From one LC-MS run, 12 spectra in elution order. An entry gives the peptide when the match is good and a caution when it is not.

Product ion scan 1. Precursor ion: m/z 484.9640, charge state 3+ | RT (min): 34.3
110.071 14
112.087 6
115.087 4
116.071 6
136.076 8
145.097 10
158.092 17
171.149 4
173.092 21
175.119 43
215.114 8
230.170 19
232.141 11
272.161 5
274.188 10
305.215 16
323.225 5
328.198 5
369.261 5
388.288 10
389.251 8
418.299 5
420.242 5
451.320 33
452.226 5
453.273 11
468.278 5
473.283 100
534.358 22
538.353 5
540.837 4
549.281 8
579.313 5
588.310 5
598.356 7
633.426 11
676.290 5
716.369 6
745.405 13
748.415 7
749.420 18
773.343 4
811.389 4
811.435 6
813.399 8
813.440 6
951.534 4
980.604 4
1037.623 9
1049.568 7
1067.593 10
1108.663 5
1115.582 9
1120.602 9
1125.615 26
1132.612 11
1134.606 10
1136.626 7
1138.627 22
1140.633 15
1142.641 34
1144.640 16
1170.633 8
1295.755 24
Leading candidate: [TMTpro]-K[TMTpro]QN[Deamidated]GAIGR [high]
Protein: ATP-dependent RNA helicase DHX15 (Dhx15, O35286)
Organism: Mus musculus
What each peak is:
110.071 14 n/a
112.087 6 immonium R-17
115.087 4 n/a
116.071 6 n/a
136.076 8 n/a
145.097 10 n/a
158.092 17 y1-17
171.149 4 n/a
173.092 21 n/a
175.119 43 y1
215.114 8 y2-17
230.170 19 n/a
232.141 11 y2
272.161 5 n/a
274.188 10 n/a
305.215 16 intact tag
323.225 5 n/a
328.198 5 y3-17
369.261 5 b1^2+
388.288 10 n/a
389.251 8 n/a
418.299 5 n/a
420.242 5 n/a
451.320 33 n/a
452.226 5 n/a
453.273 11 n/a
468.278 5 n/a
473.283 100 y5
534.358 22 n/a
538.353 5 n/a
540.837 4 n/a
549.281 8 n/a
579.313 5 n/a
588.310 5 y6
598.356 7 n/a
633.426 11 n/a
676.290 5 n/a
716.369 6 y7
745.405 13 n/a
748.415 7 n/a
749.420 18 n/a
773.343 4 n/a
811.389 4 n/a
811.435 6 n/a
813.399 8 n/a
813.440 6 n/a
951.534 4 n/a
980.604 4 b3
1037.623 9 b4
1049.568 7 n/a
1067.593 10 n/a
1108.663 5 b5
1115.582 9 n/a
1120.602 9 n/a
1125.615 26 n/a
1132.612 11 n/a
1134.606 10 n/a
1136.626 7 n/a
1138.627 22 n/a
1140.633 15 n/a
1142.641 34 n/a
1144.640 16 n/a
1170.633 8 n/a
1295.755 24 n/a

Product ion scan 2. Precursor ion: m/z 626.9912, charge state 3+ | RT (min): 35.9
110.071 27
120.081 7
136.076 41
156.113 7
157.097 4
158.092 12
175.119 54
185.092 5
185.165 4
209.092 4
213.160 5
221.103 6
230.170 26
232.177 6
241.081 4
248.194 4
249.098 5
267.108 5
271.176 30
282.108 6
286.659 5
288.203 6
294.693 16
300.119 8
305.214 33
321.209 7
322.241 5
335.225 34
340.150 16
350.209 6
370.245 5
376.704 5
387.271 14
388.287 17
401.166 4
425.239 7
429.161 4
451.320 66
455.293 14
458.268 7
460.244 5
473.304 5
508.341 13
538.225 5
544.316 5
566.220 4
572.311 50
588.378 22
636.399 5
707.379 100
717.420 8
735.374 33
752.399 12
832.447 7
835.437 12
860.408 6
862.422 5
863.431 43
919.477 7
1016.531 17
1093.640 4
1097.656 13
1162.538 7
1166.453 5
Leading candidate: [TMTpro]-H[Oxidation]GGYQPSDEHK[TMTpro] [fairly high]
Protein: Creatine kinase B-type (Ckb, Q04447)
Organism: Mus musculus
What each peak is:
110.071 27 immonium H
120.081 7 n/a
136.076 41 immonium Y
156.113 7 n/a
157.097 4 n/a
158.092 12 n/a
175.119 54 n/a
185.092 5 n/a
185.165 4 n/a
209.092 4 n/a
213.160 5 n/a
221.103 6 n/a
230.170 26 n/a
232.177 6 n/a
241.081 4 n/a
248.194 4 n/a
249.098 5 n/a
267.108 5 n/a
271.176 30 n/a
282.108 6 int. PSD-18
286.659 5 b3^2+
288.203 6 n/a
294.693 16 y2^2+
300.119 8 int. PSD
305.214 33 intact tag
321.209 7 n/a
322.241 5 n/a
335.225 34 n/a
340.150 16 n/a
350.209 6 y3-18^2+
370.245 5 n/a
376.704 5 n/a
387.271 14 n/a
388.287 17 n/a
401.166 4 n/a
425.239 7 n/a
429.161 4 int. PSDE
451.320 66 y1
455.293 14 n/a
458.268 7 b1
460.244 5 y5^2+
473.304 5 n/a
508.341 13 n/a
538.225 5 n/a
544.316 5 a3
566.220 4 int. PSDEH
572.311 50 b3
588.378 22 y2
636.399 5 n/a
707.379 100 a4
717.420 8 y3
735.374 33 b4
752.399 12 n/a
832.447 7 y4
835.437 12 a5
860.408 6 n/a
862.422 5 n/a
863.431 43 b5
919.477 7 y5
1016.531 17 y6
1093.640 4 n/a
1097.656 13 n/a
1162.538 7 b8
1166.453 5 n/a

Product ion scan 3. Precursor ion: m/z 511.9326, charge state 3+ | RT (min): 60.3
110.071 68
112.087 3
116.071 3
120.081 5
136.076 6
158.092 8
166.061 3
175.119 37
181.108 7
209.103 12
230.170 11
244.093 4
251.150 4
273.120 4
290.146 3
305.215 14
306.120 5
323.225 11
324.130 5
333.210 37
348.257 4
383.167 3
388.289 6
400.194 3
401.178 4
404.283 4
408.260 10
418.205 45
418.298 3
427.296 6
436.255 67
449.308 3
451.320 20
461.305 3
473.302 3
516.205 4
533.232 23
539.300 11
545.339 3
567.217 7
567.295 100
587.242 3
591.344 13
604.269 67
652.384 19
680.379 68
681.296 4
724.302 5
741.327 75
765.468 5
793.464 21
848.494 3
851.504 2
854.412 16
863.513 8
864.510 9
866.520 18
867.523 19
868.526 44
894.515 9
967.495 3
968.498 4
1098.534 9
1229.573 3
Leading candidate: [TMTpro]-MMLIHADQDR [high]
Protein: Coatomer subunit beta (Copb1, Q9JIF7)
Organism: Mus musculus
What each peak is:
110.071 68 immonium H
112.087 3 immonium R-17
116.071 3 n/a
120.081 5 n/a
136.076 6 n/a
158.092 8 y1-17
166.061 3 n/a
175.119 37 y1
181.108 7 int. HA-28
209.103 12 int. HA
230.170 11 n/a
244.093 4 int. DQ
251.150 4 int. IH
273.120 4 y2-17
290.146 3 y2
305.215 14 intact tag
306.120 5 n/a
323.225 11 n/a
324.130 5 int. HAD
333.210 37 n/a
348.257 4 n/a
383.167 3 n/a
388.289 6 n/a
400.194 3 y3-18
401.178 4 y3-17
404.283 4 n/a
408.260 10 a1
418.205 45 y3
418.298 3 n/a
427.296 6 n/a
436.255 67 b1
449.308 3 n/a
451.320 20 n/a
461.305 3 n/a
473.302 3 n/a
516.205 4 y4-17
533.232 23 y4
539.300 11 a2
545.339 3 n/a
567.217 7 n/a
567.295 100 b2
587.242 3 y5-17
591.344 13 n/a
604.269 67 y5
652.384 19 a3
680.379 68 b3
681.296 4 n/a
724.302 5 y6-17
741.327 75 y6
765.468 5 a4
793.464 21 b4
848.494 3 n/a
851.504 2 n/a
854.412 16 y7
863.513 8 n/a
864.510 9 n/a
866.520 18 n/a
867.523 19 n/a
868.526 44 n/a
894.515 9 n/a
967.495 3 y8
968.498 4 y8 13C
1098.534 9 y9
1229.573 3 n/a

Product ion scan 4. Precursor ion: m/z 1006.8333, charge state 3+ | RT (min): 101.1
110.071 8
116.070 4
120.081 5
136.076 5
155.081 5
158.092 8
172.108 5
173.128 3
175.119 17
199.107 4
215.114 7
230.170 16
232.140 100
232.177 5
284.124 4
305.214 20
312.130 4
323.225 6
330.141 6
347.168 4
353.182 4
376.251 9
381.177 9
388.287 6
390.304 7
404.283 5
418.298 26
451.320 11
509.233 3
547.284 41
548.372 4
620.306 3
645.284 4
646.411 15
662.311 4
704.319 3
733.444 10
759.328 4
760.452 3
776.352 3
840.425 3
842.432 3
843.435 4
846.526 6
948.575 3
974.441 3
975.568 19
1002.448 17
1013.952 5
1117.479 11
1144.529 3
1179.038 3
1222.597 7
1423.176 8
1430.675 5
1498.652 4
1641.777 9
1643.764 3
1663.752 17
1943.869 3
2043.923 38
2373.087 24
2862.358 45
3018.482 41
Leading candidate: [TMTpro]-LLDSLEPPGEPGPSTSIPENDTVDGR with a sodium ion in place of a proton (+21.982 Da); the site is not settled [fairly high]
Protein: TFG protein (Tfg, Q9Z1A1)
Organism: Mus musculus
What each peak is:
110.071 8 n/a
116.070 4 n/a
120.081 5 n/a
136.076 5 n/a
155.081 5 int. PG
158.092 8 y1-17
172.108 5 n/a
173.128 3 n/a
175.119 17 y1
199.107 4 n/a
215.114 7 y2-17
230.170 16 n/a
232.140 100 y2
232.177 5 n/a
284.124 4 n/a
305.214 20 intact tag
312.130 4 n/a
323.225 6 n/a
330.141 6 y3-17
347.168 4 y3
353.182 4 n/a
376.251 9 n/a
381.177 9 int. EPPG
388.287 6 n/a
390.304 7 a1
404.283 5 n/a
418.298 26 b1
451.320 11 n/a
509.233 3 n/a
547.284 41 y5
548.372 4 n/a
620.306 3 n/a
645.284 4 y6-17
646.411 15 b3
662.311 4 y6
704.319 3 n/a
733.444 10 b4
759.328 4 y7-17
760.452 3 n/a
776.352 3 y7
840.425 3 n/a
842.432 3 n/a
843.435 4 n/a
846.526 6 b5
948.575 3 n/a
974.441 3 n/a
975.568 19 b6
1002.448 17 y9
1013.952 5 y20-17^2+
1117.479 11 n/a
1144.529 3 n/a
1179.038 3 n/a
1222.597 7 n/a
1423.176 8 n/a
1430.675 5 n/a
1498.652 4 n/a
1641.777 9 y16
1643.764 3 n/a
1663.752 17 n/a
1943.869 3 n/a
2043.923 38 y20
2373.087 24 y23
2862.358 45 n/a
3018.482 41 precursor

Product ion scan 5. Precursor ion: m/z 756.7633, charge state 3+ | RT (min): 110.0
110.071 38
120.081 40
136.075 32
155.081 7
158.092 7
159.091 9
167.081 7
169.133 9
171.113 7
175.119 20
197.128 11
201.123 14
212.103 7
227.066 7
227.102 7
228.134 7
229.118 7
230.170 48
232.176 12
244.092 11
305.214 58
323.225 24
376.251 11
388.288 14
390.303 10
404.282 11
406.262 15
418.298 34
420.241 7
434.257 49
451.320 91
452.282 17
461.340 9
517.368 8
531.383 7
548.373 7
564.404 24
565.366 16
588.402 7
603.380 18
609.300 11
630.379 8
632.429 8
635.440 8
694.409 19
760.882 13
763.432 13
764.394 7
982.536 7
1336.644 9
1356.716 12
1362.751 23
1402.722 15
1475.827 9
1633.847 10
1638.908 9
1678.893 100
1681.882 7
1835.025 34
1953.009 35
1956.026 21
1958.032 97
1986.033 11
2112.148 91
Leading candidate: [TMTpro]-EPVYLSGYGVELAIK[TMTpro] with a sodium ion in place of a proton (+21.982 Da); the site is not settled [fairly high]
Protein: UDP-glucose:glycoprotein glucosyltransferase 1 (Uggt1, Q6P5E4)
Organism: Mus musculus
What each peak is:
110.071 38 n/a
120.081 40 n/a
136.075 32 immonium Y
155.081 7 n/a
158.092 7 n/a
159.091 9 n/a
167.081 7 n/a
169.133 9 n/a
171.113 7 n/a
175.119 20 n/a
197.128 11 n/a
201.123 14 n/a
212.103 7 n/a
227.066 7 n/a
227.102 7 n/a
228.134 7 n/a
229.118 7 n/a
230.170 48 n/a
232.176 12 n/a
244.092 11 n/a
305.214 58 intact tag
323.225 24 n/a
376.251 11 n/a
388.288 14 n/a
390.303 10 n/a
404.282 11 n/a
406.262 15 a1
418.298 34 n/a
420.241 7 n/a
434.257 49 b1
451.320 91 y1
452.282 17 n/a
461.340 9 n/a
517.368 8 n/a
531.383 7 n/a
548.373 7 n/a
564.404 24 y2
565.366 16 n/a
588.402 7 n/a
603.380 18 n/a
609.300 11 n/a
630.379 8 b3
632.429 8 n/a
635.440 8 y3
694.409 19 n/a
760.882 13 n/a
763.432 13 n/a
764.394 7 n/a
982.536 7 n/a
1336.644 9 n/a
1356.716 12 n/a
1362.751 23 y10
1402.722 15 n/a
1475.827 9 y11
1633.847 10 b12
1638.908 9 y12
1678.893 100 n/a
1681.882 7 n/a
1835.025 34 y14
1953.009 35 n/a
1956.026 21 n/a
1958.032 97 n/a
1986.033 11 n/a
2112.148 91 n/a

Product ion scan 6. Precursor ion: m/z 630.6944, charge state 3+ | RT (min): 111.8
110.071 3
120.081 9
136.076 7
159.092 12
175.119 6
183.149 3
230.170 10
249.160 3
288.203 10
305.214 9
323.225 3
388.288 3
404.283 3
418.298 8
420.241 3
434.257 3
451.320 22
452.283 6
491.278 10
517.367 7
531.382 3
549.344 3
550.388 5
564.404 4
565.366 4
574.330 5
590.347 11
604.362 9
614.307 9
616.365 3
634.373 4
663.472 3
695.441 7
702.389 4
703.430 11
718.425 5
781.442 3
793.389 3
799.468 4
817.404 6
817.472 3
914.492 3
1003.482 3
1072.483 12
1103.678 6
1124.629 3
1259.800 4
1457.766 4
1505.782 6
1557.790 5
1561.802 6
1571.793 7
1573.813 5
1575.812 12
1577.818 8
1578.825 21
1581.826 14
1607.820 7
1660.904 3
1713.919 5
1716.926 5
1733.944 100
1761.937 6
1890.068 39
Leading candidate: [TMTpro]-ETEEILADVLK[TMTpro], carrying a sodium ion in place of a proton (+21.982 Da) at an undetermined site [low]
What each peak is:
110.071 3 n/a
120.081 9 n/a
136.076 7 n/a
159.092 12 n/a
175.119 6 n/a
183.149 3 n/a
230.170 10 n/a
249.160 3 n/a
288.203 10 n/a
305.214 9 intact tag
323.225 3 n/a
388.288 3 n/a
404.283 3 n/a
418.298 8 n/a
420.241 3 n/a
434.257 3 b1
451.320 22 y1
452.283 6 n/a
491.278 10 n/a
517.367 7 n/a
531.382 3 n/a
549.344 3 y7^2+
550.388 5 n/a
564.404 4 y2
565.366 4 n/a
574.330 5 n/a
590.347 11 n/a
604.362 9 n/a
614.307 9 n/a
616.365 3 n/a
634.373 4 n/a
663.472 3 y3
695.441 7 n/a
702.389 4 n/a
703.430 11 n/a
718.425 5 n/a
781.442 3 n/a
793.389 3 b4
799.468 4 n/a
817.404 6 n/a
817.472 3 n/a
914.492 3 n/a
1003.482 3 n/a
1072.483 12 n/a
1103.678 6 n/a
1124.629 3 n/a
1259.800 4 n/a
1457.766 4 n/a
1505.782 6 n/a
1557.790 5 n/a
1561.802 6 n/a
1571.793 7 n/a
1573.813 5 n/a
1575.812 12 n/a
1577.818 8 n/a
1578.825 21 n/a
1581.826 14 n/a
1607.820 7 n/a
1660.904 3 n/a
1713.919 5 n/a
1716.926 5 n/a
1733.944 100 n/a
1761.937 6 n/a
1890.068 39 precursor

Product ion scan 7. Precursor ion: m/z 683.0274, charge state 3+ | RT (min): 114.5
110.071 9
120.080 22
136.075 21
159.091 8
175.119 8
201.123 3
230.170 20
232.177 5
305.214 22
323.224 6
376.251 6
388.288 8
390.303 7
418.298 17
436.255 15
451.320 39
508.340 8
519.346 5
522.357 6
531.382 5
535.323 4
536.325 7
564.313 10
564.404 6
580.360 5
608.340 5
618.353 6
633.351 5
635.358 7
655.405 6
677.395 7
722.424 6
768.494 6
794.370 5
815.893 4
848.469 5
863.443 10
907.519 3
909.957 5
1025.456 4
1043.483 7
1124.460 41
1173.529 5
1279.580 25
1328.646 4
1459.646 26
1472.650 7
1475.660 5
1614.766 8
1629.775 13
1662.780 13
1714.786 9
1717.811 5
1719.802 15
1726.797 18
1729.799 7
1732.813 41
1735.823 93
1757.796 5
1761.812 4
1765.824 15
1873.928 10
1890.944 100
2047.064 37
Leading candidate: [TMTpro]-ITAEEMYDIFGK[TMTpro] and a sodium ion in place of a proton (+21.982 Da), position not fixed by the fragments [fairly high]
Protein: Splicing factor 3B subunit 6 (Sf3b6, P59708)
Organism: Mus musculus
What each peak is:
110.071 9 n/a
120.080 22 immonium F
136.075 21 immonium Y
159.091 8 n/a
175.119 8 n/a
201.123 3 n/a
230.170 20 n/a
232.177 5 n/a
305.214 22 intact tag
323.224 6 n/a
376.251 6 n/a
388.288 8 n/a
390.303 7 a1
418.298 17 b1
436.255 15 n/a
451.320 39 y1
508.340 8 y2
519.346 5 b2
522.357 6 n/a
531.382 5 n/a
535.323 4 n/a
536.325 7 n/a
564.313 10 n/a
564.404 6 n/a
580.360 5 n/a
608.340 5 n/a
618.353 6 n/a
633.351 5 n/a
635.358 7 n/a
655.405 6 y3
677.395 7 n/a
722.424 6 n/a
768.494 6 y4
794.370 5 n/a
815.893 4 n/a
848.469 5 b5
863.443 10 n/a
907.519 3 n/a
909.957 5 n/a
1025.456 4 n/a
1043.483 7 n/a
1124.460 41 n/a
1173.529 5 n/a
1279.580 25 b8
1328.646 4 y8
1459.646 26 n/a
1472.650 7 n/a
1475.660 5 n/a
1614.766 8 n/a
1629.775 13 y11
1662.780 13 n/a
1714.786 9 n/a
1717.811 5 n/a
1719.802 15 n/a
1726.797 18 n/a
1729.799 7 n/a
1732.813 41 n/a
1735.823 93 n/a
1757.796 5 n/a
1761.812 4 n/a
1765.824 15 n/a
1873.928 10 n/a
1890.944 100 n/a
2047.064 37 precursor

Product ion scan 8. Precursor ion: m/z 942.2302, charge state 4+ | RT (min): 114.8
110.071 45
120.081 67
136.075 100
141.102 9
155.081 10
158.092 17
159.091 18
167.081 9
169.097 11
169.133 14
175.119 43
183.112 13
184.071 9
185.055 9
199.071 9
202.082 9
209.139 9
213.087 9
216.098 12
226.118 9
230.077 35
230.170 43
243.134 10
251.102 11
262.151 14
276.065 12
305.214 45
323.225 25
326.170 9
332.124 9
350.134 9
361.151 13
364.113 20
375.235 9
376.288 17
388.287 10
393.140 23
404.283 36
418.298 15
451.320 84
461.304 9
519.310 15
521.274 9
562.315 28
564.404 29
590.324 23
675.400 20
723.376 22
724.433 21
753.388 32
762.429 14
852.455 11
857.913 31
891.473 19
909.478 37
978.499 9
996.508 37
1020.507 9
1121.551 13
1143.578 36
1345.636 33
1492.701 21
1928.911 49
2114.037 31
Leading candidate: [TMTpro]-GAELSEENSEGGLHVDLAQIIEAC[Carbamidomethyl]DVC[Carbamidomethyl]LK[TMTpro] picked at isotope +1 [fairly high]
Protein: Eukaryotic translation initiation factor 3 subunit M (Eif3m, Q99JX4)
Organism: Mus musculus
What each peak is:
110.071 45 immonium H
120.081 67 n/a
136.075 100 n/a
141.102 9 n/a
155.081 10 n/a
158.092 17 n/a
159.091 18 n/a
167.081 9 n/a
169.097 11 n/a
169.133 14 n/a
175.119 43 n/a
183.112 13 n/a
184.071 9 n/a
185.055 9 n/a
199.071 9 n/a
202.082 9 n/a
209.139 9 n/a
213.087 9 n/a
216.098 12 n/a
226.118 9 n/a
230.077 35 n/a
230.170 43 n/a
243.134 10 n/a
251.102 11 n/a
262.151 14 n/a
276.065 12 n/a
305.214 45 intact tag
323.225 25 n/a
326.170 9 n/a
332.124 9 n/a
350.134 9 n/a
361.151 13 n/a
364.113 20 n/a
375.235 9 n/a
376.288 17 n/a
388.287 10 n/a
393.140 23 n/a
404.283 36 n/a
418.298 15 n/a
451.320 84 y1
461.304 9 n/a
519.310 15 n/a
521.274 9 n/a
562.315 28 b3
564.404 29 y2
590.324 23 n/a
675.400 20 b4
723.376 22 n/a
724.433 21 y3
753.388 32 n/a
762.429 14 b5
852.455 11 n/a
857.913 31 b14^2+
891.473 19 b6
909.478 37 n/a
978.499 9 n/a
996.508 37 n/a
1020.507 9 b7
1121.551 13 n/a
1143.578 36 n/a
1345.636 33 n/a
1492.701 21 n/a
1928.911 49 b16
2114.037 31 n/a

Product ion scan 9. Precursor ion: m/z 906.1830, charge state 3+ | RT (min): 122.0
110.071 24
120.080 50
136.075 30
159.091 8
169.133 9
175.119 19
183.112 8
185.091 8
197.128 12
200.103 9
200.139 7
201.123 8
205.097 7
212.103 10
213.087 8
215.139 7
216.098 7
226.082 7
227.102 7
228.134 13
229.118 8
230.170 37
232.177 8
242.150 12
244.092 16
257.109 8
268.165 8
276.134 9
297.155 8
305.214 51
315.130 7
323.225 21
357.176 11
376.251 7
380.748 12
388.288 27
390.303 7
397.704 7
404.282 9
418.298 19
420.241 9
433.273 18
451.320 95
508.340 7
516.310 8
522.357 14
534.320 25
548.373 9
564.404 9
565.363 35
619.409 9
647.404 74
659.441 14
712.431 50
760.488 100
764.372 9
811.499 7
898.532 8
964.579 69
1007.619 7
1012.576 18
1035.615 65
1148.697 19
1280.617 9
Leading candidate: [TMTpro]-QTLLFGALQDAQINSVFNK[TMTpro] picked at isotope +1 [high]
Protein: U3 small nucleolar RNA-associated protein 25 homolog (Utp25, Q8BTT6)
Organism: Mus musculus
What each peak is:
110.071 24 n/a
120.080 50 immonium F
136.075 30 n/a
159.091 8 n/a
169.133 9 n/a
175.119 19 n/a
183.112 8 n/a
185.091 8 n/a
197.128 12 int. TL-18
200.103 9 int. AQ
200.139 7 int. IN-28
201.123 8 n/a
205.097 7 int. FG
212.103 10 n/a
213.087 8 n/a
215.139 7 int. TL
216.098 7 int. QD-28
226.082 7 n/a
227.102 7 n/a
228.134 13 int. IN
229.118 8 n/a
230.170 37 n/a
232.177 8 n/a
242.150 12 int. LQ
244.092 16 int. QD
257.109 8 n/a
268.165 8 n/a
276.134 9 int. FGA
297.155 8 n/a
305.214 51 intact tag
315.130 7 int. QDA
323.225 21 n/a
357.176 11 int. LQD
376.251 7 n/a
380.748 12 n/a
388.288 27 n/a
390.303 7 n/a
397.704 7 n/a
404.282 9 n/a
418.298 19 n/a
420.241 9 n/a
433.273 18 b1
451.320 95 y1
508.340 7 n/a
516.310 8 b2-18
522.357 14 n/a
534.320 25 b2
548.373 9 n/a
564.404 9 n/a
565.363 35 y2
619.409 9 a3
647.404 74 b3
659.441 14 n/a
712.431 50 y3
760.488 100 b4
764.372 9 n/a
811.499 7 y4
898.532 8 y5
964.579 69 b6
1007.619 7 a7
1012.576 18 y6
1035.615 65 b7
1148.697 19 b8
1280.617 9 n/a

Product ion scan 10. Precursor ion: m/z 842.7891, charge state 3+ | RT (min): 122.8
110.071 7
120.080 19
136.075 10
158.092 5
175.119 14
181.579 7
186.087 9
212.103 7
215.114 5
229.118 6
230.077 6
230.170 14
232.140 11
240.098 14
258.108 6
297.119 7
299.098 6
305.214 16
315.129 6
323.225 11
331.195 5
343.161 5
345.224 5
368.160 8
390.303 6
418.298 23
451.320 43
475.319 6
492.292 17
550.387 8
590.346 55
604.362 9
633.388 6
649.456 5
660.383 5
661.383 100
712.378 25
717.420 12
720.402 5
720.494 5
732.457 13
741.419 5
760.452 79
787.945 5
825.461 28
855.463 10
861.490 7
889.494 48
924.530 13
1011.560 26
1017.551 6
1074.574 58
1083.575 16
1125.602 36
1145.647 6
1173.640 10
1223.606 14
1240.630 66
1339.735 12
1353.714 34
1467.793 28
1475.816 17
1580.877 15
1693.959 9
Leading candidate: [TMTpro]-LGDAVEQGVIN[Deamidated]NSVLGYFIGR [high]
Protein: Glycine--tRNA ligase (Gars1, Q9CZD3)
Organism: Mus musculus
What each peak is:
110.071 7 n/a
120.080 19 immonium F
136.075 10 immonium Y
158.092 5 y1-17
175.119 14 y1
181.579 7 n/a
186.087 9 int. QG
212.103 7 n/a
215.114 5 y2-17
229.118 6 int. VE
230.077 6 int. N[Deamidated]N
230.170 14 n/a
232.140 11 y2
240.098 14 int. EQ-18
258.108 6 int. EQ
297.119 7 int. EQG-18
299.098 6 n/a
305.214 16 intact tag
315.129 6 int. EQG
323.225 11 n/a
331.195 5 n/a
343.161 5 int. IN[Deamidated]N
345.224 5 y3
368.160 8 int. GYF
390.303 6 a1
418.298 23 b1
451.320 43 n/a
475.319 6 b2
492.292 17 y4
550.387 8 n/a
590.346 55 b3
604.362 9 n/a
633.388 6 a4
649.456 5 n/a
660.383 5 n/a
661.383 100 b4
712.378 25 y6
717.420 12 n/a
720.402 5 n/a
720.494 5 n/a
732.457 13 a5
741.419 5 n/a
760.452 79 b5
787.945 5 n/a
825.461 28 y7
855.463 10 n/a
861.490 7 n/a
889.494 48 b6
924.530 13 y8
1011.560 26 y9
1017.551 6 b7
1074.574 58 b8
1083.575 16 n/a
1125.602 36 y10
1145.647 6 a9
1173.640 10 b9
1223.606 14 y11-17
1240.630 66 y11
1339.735 12 n/a
1353.714 34 y12
1467.793 28 n/a
1475.816 17 n/a
1580.877 15 n/a
1693.959 9 n/a

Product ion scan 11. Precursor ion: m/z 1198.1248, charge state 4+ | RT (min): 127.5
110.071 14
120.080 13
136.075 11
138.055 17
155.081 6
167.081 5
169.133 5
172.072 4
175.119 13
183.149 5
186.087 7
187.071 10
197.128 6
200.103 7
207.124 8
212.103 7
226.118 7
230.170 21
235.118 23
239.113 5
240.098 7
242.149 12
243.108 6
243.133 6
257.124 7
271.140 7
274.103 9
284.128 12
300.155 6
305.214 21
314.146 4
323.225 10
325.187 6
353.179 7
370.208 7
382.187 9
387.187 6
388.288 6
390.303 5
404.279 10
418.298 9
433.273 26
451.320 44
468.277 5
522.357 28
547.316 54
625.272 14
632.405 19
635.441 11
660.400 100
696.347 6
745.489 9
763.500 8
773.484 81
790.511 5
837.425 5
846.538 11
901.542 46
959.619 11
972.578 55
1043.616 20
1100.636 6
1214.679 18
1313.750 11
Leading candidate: [TMTpro]-QNLLQAAGNVGQASGELLQQIGESDTDPHFQDVLM[Oxidation]QLAK[TMTpro] picked at isotope +1 [medium]; else [TMTpro]-QNLLQAAGNVGQASGELLQQIGESDTDP[Oxidation]HFQDVLMQLAK[TMTpro] picked at isotope +1 [very low]; else [TMTpro]-QNLLQAAGNVGQASGELLQQIGESDTDPH[Oxidation]FQDVLMQLAK[TMTpro] picked at isotope +1 [very low]
Too few site-determining ions to place the modification firmly.
Protein: Talin-1 (Tln1, P26039)
Organism: Mus musculus
What each peak is for the first candidate:
110.071 14 immonium H
120.080 13 immonium F
136.075 11 n/a
138.055 17 n/a
155.081 6 n/a
167.081 5 n/a
169.133 5 n/a
172.072 4 int. GN
175.119 13 n/a
183.149 5 n/a
186.087 7 int. GQ
187.071 10 int. GE
197.128 6 n/a
200.103 7 int. QA
207.124 8 int. PH-28
212.103 7 n/a
226.118 7 n/a
230.170 21 n/a
235.118 23 int. PH
239.113 5 n/a
240.098 7 n/a
242.149 12 int. LQ
243.108 6 int. AGN
243.133 6 int. EL
257.124 7 int. QQ
271.140 7 int. QAA
274.103 9 int. SGE
284.128 12 n/a
300.155 6 int. GEL
305.214 21 intact tag
314.146 4 int. AAGN
323.225 10 n/a
325.187 6 n/a
353.179 7 n/a
370.208 7 int. LQQ
382.187 9 int. PHF
387.187 6 int. SGEL
388.288 6 n/a
390.303 5 n/a
404.279 10 n/a
418.298 9 n/a
433.273 26 b1
451.320 44 y1
468.277 5 n/a
522.357 28 y2
547.316 54 b2
625.272 14 int. PHFQD
632.405 19 a3
635.441 11 y3
660.400 100 b3
696.347 6 n/a
745.489 9 y4-18
763.500 8 y4
773.484 81 b4
790.511 5 n/a
837.425 5 n/a
846.538 11 y5-64
901.542 46 b5
959.619 11 y6-64
972.578 55 b6
1043.616 20 b7
1100.636 6 b8
1214.679 18 b9
1313.750 11 b10

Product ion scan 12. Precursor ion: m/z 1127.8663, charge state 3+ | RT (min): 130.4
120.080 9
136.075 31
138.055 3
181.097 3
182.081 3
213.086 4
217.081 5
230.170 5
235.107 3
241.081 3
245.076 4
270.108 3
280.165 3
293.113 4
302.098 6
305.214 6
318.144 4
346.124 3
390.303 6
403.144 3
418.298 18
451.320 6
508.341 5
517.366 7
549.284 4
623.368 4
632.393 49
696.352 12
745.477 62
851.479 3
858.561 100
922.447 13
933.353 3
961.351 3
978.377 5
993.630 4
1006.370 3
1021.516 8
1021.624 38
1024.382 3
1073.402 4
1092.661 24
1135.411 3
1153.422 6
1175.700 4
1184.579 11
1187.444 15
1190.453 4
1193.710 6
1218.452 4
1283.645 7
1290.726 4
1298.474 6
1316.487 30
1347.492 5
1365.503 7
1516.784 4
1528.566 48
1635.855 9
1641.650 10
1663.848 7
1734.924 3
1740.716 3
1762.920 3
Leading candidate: [TMTpro]-IVDILYATDEGFVIPDEGGPQEEQEEY with a sodium ion in place of a proton (+21.982 Da) (unlocalised) [fairly high]
Protein: Microtubule-associated protein RP/EB family member 1 (Mapre1, Q61166)
Organism: Mus musculus
What each peak is:
120.080 9 immonium F
136.075 31 immonium Y
138.055 3 n/a
181.097 3 n/a
182.081 3 y1
213.086 4 int. PD
217.081 5 int. TD
230.170 5 n/a
235.107 3 int. YA
241.081 3 n/a
245.076 4 int. DE
270.108 3 n/a
280.165 3 n/a
293.113 4 y2-18
302.098 6 int. DEG
305.214 6 intact tag
318.144 4 n/a
346.124 3 int. TDE
390.303 6 a1
403.144 3 int. TDEG
418.298 18 b1
451.320 6 n/a
508.341 5 n/a
517.366 7 b2
549.284 4 n/a
623.368 4 n/a
632.393 49 b3
696.352 12 n/a
745.477 62 b4
851.479 3 n/a
858.561 100 b5
922.447 13 n/a
933.353 3 n/a
961.351 3 n/a
978.377 5 n/a
993.630 4 a6
1006.370 3 n/a
1021.516 8 n/a
1021.624 38 b6
1024.382 3 n/a
1073.402 4 y8
1092.661 24 b7
1135.411 3 n/a
1153.422 6 n/a
1175.700 4 b8-18
1184.579 11 n/a
1187.444 15 y10
1190.453 4 n/a
1193.710 6 b8
1218.452 4 n/a
1283.645 7 n/a
1290.726 4 b9-18
1298.474 6 y11-18
1316.487 30 y11
1347.492 5 n/a
1365.503 7 n/a
1516.784 4 n/a
1528.566 48 y13
1635.855 9 n/a
1641.650 10 y14
1663.848 7 n/a
1734.924 3 n/a
1740.716 3 y15
1762.920 3 n/a

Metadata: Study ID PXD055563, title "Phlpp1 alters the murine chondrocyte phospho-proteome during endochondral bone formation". Derived from Mus musculus. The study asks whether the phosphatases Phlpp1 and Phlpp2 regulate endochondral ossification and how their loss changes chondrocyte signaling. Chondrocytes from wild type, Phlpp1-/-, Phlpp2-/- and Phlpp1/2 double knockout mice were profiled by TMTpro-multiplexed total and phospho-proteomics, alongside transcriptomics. Sample conditions: material: chondrocytes; extract: total protein (unenriched); fraction: 08. Digestion enzyme: trypsin. Data were collected on Orbitrap Fusion Lumos.